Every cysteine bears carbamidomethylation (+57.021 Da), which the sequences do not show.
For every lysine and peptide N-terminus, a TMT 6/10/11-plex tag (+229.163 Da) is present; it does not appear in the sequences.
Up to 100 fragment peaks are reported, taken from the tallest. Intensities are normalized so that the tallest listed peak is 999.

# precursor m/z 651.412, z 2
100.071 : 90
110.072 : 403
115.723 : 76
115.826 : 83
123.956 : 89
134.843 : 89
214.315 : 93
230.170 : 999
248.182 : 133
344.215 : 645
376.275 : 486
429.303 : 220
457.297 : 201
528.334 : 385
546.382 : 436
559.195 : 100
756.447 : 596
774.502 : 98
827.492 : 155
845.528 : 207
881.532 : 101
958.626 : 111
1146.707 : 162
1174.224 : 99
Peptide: NIALDAVK
Estimated confidence: 99%
Modifications: only the fixed ones; Chemical formula: C53[13C]8H106N12[15N]2O16; Bonds covered: 6 of 7; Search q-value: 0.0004; Specificity: one end was not made by the enzyme; Residues the ladder does not order: L4-D5
Peaks accounted for: 230.170 (cleaved tag); 344.215 (b1+); 756.447 (b5+); 376.275 (y1+); 546.382 (y3+); 528.334 (b3+); 429.303 (a2+); 845.528 (y6+); 457.297 (b2+); 827.492 (b6+); 958.626 (y7+); 774.502 (y5+)

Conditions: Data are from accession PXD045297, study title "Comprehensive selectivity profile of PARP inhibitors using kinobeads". Species of origin: Homo sapiens. Digestion protease: trypsin.